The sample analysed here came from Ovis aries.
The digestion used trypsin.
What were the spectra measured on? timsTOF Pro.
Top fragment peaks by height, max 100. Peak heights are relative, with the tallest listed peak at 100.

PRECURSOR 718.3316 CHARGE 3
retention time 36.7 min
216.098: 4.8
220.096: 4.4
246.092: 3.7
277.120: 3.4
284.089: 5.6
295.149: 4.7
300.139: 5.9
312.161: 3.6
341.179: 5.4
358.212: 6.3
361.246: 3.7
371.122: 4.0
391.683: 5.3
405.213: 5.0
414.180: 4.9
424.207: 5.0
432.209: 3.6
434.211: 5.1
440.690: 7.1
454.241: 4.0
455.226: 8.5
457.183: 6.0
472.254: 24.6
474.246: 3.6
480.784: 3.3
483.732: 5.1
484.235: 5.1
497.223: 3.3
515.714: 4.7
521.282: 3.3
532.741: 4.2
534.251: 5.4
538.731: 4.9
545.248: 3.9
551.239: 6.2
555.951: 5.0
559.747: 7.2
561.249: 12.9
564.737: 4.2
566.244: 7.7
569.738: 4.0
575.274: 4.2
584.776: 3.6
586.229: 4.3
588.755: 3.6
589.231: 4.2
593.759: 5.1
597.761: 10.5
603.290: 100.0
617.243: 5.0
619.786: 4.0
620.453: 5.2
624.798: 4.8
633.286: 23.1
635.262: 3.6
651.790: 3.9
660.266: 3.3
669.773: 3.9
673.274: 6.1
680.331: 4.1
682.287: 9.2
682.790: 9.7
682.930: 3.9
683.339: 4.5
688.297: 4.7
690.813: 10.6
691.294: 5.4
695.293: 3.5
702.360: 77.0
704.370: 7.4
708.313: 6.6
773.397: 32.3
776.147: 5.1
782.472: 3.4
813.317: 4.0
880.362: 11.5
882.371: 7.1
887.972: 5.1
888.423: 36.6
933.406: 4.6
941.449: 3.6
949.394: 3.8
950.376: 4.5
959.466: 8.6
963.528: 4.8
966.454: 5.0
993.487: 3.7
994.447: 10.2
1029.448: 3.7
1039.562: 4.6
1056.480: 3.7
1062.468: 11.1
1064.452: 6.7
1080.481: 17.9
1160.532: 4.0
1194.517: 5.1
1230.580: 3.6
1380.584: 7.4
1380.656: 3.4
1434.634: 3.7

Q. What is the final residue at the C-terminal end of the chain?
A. K = lysine.

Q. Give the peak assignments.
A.
246.092,internal MN
277.120,internal FE
295.149,b2+
341.179,y3-NH3+
358.212,y3+
414.180,internal FEH
440.690,b7++
454.241,y4-H2O+
455.226,y4-NH3+
457.183,internal HFGD
472.254,y4+
497.223,b8++
561.249,b4+
588.755,b10-H2O++
597.761,b10++
603.290,y5+
633.286,b11++
682.287,b12-NH3++
682.790,b12-NH3++ iso1
702.360,y6+
708.313,b5+
773.397,y7+
880.362,b7+
888.423,y8+
941.449,y9-H2O+
959.466,y9+
994.447,y18-H2O++
1056.480,y10-NH3+
1062.468,b9-H2O+
1080.481,b9+
1160.532,y11+
1194.517,b10+
1380.584,b12+

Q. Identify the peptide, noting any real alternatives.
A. FFEHFGDLSNADAVMNNPK - 99%

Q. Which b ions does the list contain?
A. b2, b4, b5, b7, b8, b9, b10, b11 and b12.

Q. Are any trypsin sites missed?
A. Zero.